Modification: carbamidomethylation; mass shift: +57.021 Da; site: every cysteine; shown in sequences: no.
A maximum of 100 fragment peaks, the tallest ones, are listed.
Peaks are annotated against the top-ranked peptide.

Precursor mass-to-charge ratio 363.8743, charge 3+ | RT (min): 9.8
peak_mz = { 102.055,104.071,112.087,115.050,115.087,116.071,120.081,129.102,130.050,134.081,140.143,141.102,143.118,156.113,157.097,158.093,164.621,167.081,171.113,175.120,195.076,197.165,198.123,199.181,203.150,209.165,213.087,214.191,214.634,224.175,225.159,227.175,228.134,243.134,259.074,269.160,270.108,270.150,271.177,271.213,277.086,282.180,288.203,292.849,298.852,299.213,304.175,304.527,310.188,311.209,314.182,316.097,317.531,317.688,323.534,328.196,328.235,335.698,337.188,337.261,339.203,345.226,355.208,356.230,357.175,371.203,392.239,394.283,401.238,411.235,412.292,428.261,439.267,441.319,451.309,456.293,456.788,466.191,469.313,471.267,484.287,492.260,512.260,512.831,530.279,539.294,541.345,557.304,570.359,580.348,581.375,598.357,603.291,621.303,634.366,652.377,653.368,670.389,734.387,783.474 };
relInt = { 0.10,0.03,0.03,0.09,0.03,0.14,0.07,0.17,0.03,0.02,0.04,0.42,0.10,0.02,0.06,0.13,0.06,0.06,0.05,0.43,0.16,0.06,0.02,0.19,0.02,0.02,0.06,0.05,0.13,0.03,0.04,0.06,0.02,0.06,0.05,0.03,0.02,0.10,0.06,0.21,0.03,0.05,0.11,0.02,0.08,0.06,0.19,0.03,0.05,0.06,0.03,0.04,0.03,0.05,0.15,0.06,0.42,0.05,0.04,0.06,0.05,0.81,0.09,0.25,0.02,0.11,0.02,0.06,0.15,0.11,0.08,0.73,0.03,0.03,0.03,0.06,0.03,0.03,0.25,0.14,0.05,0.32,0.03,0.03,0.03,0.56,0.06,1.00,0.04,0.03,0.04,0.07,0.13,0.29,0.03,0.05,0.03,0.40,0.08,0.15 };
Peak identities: 102.055 = imm E; 112.087 = imm R-NH3; 158.093 = y1-NH3; 175.120 = y1; 271.177 = y2-NH3; 288.203 = y2; 328.196 = y3-NH3; 328.235 = a2; 339.203 = b2-NH3; 345.226 = y3; 356.230 = b2; 428.261 = y4-CH4SO; 441.319 = a3; 469.313 = b3; 492.260 = y4; 557.304 = y5-CH4SO; 570.359 = a4; 580.348 = b4-H2O; 598.357 = b4; 603.291 = y5-H2O; 621.303 = y5; 670.389 = y6-CH4SO; 734.387 = y6; 783.474 = y7-CH4SO
Proposed sequence: K(gg)LLEM(ox)GLR - confident
Calculated monoisotopic mass: 1088.6012 Da
Bond coverage: 6 of 7
From protein: Nicotinate phosphoribosyltransferase (Naprt, Q8CC86)
Position in protein: 164-171
Precursor neutral mass: 1088.601 Da

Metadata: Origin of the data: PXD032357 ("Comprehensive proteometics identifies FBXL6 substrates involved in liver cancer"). Organism(s): Mus musculus. Recorded for this sample: material: liver tissue; health: hepatocellular carcinoma. Digestion was done with trypsin. Spectra were acquired by HCD fragmentation; the instrument was Orbitrap Fusion.